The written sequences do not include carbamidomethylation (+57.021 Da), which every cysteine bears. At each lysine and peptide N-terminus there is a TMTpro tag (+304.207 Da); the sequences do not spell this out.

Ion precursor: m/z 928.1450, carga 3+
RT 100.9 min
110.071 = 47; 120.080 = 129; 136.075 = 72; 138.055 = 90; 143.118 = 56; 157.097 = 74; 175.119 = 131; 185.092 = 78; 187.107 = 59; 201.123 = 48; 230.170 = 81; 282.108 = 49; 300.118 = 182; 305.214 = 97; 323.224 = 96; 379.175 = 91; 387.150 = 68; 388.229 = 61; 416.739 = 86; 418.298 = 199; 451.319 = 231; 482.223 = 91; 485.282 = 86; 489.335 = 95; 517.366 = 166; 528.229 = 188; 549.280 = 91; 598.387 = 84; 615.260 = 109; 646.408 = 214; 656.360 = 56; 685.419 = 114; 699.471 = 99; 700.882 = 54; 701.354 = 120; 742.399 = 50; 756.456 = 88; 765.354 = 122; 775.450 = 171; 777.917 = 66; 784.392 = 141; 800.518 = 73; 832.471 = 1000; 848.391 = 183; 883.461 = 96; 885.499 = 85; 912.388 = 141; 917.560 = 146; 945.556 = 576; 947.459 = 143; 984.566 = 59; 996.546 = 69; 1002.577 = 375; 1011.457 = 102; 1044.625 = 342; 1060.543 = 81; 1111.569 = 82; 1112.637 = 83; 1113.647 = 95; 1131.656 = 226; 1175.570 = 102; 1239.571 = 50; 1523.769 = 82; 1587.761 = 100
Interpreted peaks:
ion	m/z
b5	832.471
b6	945.556
b7	1044.625
b8	1131.656
b3	646.408
b1	418.298
PSDLD internal	528.229
y8-CH4SO	848.391
PSD internal	300.118
b4	775.450
b2	517.366
a6	917.560
y9-CH4SO	947.459
y8	912.388
y1	175.119
y7	765.354
y7-CH4SO	701.354
y9	1011.457
y11-CH4SO	1175.570
y15-CH4SO	1587.761
whole tag	305.214
b8-H2O	1113.647
y3	379.175
y5	549.280
y5-CH4SO	485.282
y10-CH4SO	1060.543
SP internal	185.092
SP-CO internal	157.097
SPSD internal	387.150
VS internal	187.107
y11	1239.571
PSD-H2O internal	282.108
Candidates:
#1 LVEEGIVSPSDLDLVM(+15.99)SEGLGM(+15.99)R	confident, 99%
Calculated mass: 2781.4101 Da
Error: +1.1 ppm
Explained intensity: 64%
From protein: Lambda-crystallin homolog (CRYL1, Q9Y2S2)
Protein positions: 209-231
Organism: Homo sapiens
Observed mass: 2781.413 Da

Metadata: The sample was taken from Homo sapiens. Proteins were digested with trypsin. For these measurements the instrument was Orbitrap Exploris 480 and fragmentation was done by HCD.